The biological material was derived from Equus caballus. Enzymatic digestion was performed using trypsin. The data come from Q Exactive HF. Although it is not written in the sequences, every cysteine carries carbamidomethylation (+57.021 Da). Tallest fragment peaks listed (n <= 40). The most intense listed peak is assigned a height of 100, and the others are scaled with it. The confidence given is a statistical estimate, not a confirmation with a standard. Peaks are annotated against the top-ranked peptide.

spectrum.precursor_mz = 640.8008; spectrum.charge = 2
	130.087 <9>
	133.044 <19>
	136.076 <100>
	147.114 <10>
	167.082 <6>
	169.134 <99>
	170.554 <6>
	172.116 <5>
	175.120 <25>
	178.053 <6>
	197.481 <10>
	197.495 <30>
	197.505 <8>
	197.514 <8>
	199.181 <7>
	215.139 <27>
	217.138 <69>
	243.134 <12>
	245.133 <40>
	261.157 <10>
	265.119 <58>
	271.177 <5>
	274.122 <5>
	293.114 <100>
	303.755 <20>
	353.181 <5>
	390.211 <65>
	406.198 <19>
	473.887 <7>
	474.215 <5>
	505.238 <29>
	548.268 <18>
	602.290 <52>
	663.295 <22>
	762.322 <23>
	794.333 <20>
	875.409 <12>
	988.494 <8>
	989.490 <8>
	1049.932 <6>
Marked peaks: 175.120 y1; 390.211 y3; 505.238 y4; 602.290 y5; 762.322 y6; 875.409 y7; 988.494 y8; 293.114 b2; 406.198 b3; 265.119 a2; 215.139 int. EL-CO; 243.134 int. EL; 274.122 int. LC; 133.044 imm C(cam); 136.076 imm Y; 989.490 y8 isotope
Assignment: YELLCPDNTR
Estimated probability: 99%
Modified residues: only the fixed ones | Elemental formula: C54H85N15O19S | Calculated mass: 1279.5867 Da | Precursor error: +0.3 ppm | Share of listed intensity explained: 57% | Bonds covered: 7 of 9 | Protein match: Lactotransferrin (LTF, O77811) | Location: 233-242 | Organism: Equus caballus | Order not fixed by the main ion series: Y1-E2, N8-T9